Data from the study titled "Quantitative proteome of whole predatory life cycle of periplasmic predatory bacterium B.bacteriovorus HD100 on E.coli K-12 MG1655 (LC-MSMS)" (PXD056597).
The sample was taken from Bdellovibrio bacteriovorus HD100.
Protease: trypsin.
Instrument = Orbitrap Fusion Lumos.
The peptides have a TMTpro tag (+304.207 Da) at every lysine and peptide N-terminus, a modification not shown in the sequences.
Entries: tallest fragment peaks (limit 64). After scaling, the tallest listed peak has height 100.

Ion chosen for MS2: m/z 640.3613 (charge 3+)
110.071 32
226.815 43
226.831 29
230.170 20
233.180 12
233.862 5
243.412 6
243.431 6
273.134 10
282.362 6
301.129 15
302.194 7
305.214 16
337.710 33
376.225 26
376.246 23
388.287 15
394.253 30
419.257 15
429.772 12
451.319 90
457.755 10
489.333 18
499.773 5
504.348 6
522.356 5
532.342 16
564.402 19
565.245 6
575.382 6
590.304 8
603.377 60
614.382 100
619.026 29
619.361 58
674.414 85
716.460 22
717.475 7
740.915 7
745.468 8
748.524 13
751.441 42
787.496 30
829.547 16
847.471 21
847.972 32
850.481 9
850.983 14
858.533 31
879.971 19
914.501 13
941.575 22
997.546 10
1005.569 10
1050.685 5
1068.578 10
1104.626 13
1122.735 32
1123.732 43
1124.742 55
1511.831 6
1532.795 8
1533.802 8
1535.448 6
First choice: ALNALAM(ox)YHYK
Reliability: almost certain
Also possible: nothing close
Calculated monoisotopic mass: 1918.0632 Da
Cleavages seen: 10 of 10
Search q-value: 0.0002
Protein: Adventurous gliding motility protein T (aglT, Q6MPL6)
Position in protein: 95-105
Taxon: Bdellovibrio bacteriovorus
Observed mass: 1918.062 Da
Stretches of unproven order: none
Assignments: 110.071 [immonium H] | 273.134 [internal-YH-CO] | 301.129 [internal-YH] | 305.214 [cleaved tag] | 376.225 [y3++] | 376.246 [b1] | 451.319 [y1] | 457.755 [y4++] | 489.333 [b2] | 575.382 [a3] | 603.377 [b3] | 614.382 [y2] | 619.026 [prec-CH4SO+++] | 619.361 [prec-CH4SO+++ 13C] | 674.414 [b4] | 751.441 [y3] | 787.496 [b5] | 858.533 [b6] | 914.501 [y4] | 941.575 [b7-CH4SO] | 997.546 [y5-CH4SO] | 1005.569 [b7] | 1068.578 [y6-CH4SO]